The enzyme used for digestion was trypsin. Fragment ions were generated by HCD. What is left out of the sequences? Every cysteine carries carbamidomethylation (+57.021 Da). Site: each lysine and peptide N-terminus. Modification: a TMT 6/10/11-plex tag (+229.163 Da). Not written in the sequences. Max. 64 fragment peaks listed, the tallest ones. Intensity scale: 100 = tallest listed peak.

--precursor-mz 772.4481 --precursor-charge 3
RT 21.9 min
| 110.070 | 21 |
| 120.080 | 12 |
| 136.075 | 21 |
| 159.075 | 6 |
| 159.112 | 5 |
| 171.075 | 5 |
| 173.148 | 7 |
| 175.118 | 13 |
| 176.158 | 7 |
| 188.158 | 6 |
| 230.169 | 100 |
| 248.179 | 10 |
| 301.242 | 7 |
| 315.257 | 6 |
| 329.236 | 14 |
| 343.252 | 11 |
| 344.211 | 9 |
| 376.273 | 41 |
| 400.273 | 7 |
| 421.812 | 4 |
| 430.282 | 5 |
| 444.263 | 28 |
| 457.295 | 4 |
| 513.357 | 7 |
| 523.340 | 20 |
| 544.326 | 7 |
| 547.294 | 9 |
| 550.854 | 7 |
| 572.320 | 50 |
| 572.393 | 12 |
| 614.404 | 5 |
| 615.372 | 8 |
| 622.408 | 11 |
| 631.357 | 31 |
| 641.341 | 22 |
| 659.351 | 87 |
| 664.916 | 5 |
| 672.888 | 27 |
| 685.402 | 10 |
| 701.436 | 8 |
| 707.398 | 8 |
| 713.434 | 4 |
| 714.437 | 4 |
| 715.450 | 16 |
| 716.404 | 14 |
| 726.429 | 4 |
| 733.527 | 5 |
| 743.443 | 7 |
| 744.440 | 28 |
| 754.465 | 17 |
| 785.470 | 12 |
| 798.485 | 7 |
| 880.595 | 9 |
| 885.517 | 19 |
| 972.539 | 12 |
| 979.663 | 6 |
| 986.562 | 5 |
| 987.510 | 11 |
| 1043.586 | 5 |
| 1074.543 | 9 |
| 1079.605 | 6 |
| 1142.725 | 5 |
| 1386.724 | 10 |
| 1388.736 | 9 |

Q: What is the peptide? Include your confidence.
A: {"KLGLTEEDSVYVFK": "secure"}

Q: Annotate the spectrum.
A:
Imm-F 120.080
Imm-Y 136.075
intact tag 230.169
y1 376.273
y2 523.340
b6²⁺ 550.854
b7²⁺ 615.372
y3 622.408
b8²⁺ 672.888
b9-H2O²⁺ 707.398
b9²⁺ 716.404
y4 785.470

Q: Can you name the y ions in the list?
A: y1, y2, y3 and y4.

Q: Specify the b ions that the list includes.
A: b6, b7, b8 and b9.